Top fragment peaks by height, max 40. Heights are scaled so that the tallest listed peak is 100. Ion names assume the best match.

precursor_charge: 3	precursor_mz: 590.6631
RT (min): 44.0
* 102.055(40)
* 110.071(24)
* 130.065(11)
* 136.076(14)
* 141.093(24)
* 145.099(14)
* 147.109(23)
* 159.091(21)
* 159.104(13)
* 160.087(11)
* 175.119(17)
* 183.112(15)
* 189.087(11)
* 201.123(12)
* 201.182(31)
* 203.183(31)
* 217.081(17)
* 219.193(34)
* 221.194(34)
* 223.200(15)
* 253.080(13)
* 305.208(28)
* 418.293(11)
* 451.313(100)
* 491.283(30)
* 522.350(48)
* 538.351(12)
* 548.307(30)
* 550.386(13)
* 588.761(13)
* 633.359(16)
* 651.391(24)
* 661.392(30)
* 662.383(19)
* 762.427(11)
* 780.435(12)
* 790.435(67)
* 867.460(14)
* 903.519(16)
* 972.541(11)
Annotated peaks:
mz,ion
102.055,immonium E
159.091,immonium W
183.112,int LS-H2O
189.087,int SE-CO
201.123,int LS
217.081,int SE
305.208,cleaved tag
451.313,y1+
491.283,b1+
522.350,y2+
548.307,b2+
651.391,y3+
661.392,b3+
762.427,y4-H2O+
780.435,y4+
790.435,b4+
867.460,y5+
903.519,b5+
972.541,b6-H2O+
Assignment: [iTRAQ8plex]-WGLELSEEAK[iTRAQ8plex], 99%
Modifications: an iTRAQ 8-plex tag on the N-terminus and an iTRAQ 8-plex tag on K10
Elemental formula: C66[13C]14H128N18[15N]2O24
Calculated monoisotopic mass: 1768.9821 Da
Bonds covered: 9 of 9
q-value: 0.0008
From protein: Peptidase M60 domain-containing protein (C7M84_018882, A0A423SG64)
Location: 700-709
Species: Penaeus vannamei
Stretches of unproven order: none

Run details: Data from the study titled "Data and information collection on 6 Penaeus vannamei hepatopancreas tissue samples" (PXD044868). Sample source (organism): Penaeus vannamei. The sample: material: hepatopancreas; treatment: white spot syndrome virus infection; time: 12 h post infection. The enzyme used for digestion was trypsin. The instrument in this experiment was Q Exactive HF.